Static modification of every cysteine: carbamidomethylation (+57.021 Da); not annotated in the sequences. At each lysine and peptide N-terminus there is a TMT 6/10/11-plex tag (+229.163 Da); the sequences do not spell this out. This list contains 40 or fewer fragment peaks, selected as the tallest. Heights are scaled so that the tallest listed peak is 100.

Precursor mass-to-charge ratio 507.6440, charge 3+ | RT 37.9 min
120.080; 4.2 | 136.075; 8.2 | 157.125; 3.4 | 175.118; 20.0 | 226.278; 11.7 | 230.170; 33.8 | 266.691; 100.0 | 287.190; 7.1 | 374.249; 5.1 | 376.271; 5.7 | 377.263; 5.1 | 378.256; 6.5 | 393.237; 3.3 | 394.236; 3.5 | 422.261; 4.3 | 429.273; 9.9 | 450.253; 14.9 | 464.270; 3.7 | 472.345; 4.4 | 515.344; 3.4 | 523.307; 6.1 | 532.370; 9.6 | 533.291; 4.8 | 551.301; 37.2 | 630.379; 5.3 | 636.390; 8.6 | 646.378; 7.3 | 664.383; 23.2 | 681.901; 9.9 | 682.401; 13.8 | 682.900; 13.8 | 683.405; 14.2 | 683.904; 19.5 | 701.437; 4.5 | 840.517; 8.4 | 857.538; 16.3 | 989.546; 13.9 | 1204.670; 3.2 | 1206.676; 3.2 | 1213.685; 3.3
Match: GYTIPLDKR
Chance of being right: 0.99
Other possibilities: n/a
Molecular formula: C64[13C]8H119N15[15N]2O18 | Monoisotopic mass: 1519.9128 Da | Mass error: -1.7 ppm | Explained intensity: 71% | Bond coverage: 6 of 8 | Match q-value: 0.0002 | Protein's organism: Homo sapiens
Fragment ions:
266.69,y2++
551.30,b3+
230.17,intact tag
664.38,b4+
175.12,y1+
857.54,y5+
450.25,b2+
989.55,b7+
429.27,y5++
532.37,y2+
636.39,a4+
840.52,y5-NH3+
136.08,Y immonium
646.38,b4-H2O+
287.19,b1+
523.31,a3+
630.38,y3-NH3+
533.29,b3-H2O+
422.26,a2+
515.34,y2-NH3+

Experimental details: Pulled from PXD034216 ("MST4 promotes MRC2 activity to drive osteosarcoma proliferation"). Taxonomy: Homo sapiens. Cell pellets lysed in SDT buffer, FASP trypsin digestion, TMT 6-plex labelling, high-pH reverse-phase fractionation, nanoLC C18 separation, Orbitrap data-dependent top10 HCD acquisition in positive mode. Recorded for this sample: strain: SaOS-2; material: osteosarcoma cells; tmt mix: MST4 overexpression and empty vector control, three replicates each. Cleaved with trypsin. Peptides were fragmented with HCD and the spectra were recorded on Orbitrap Fusion.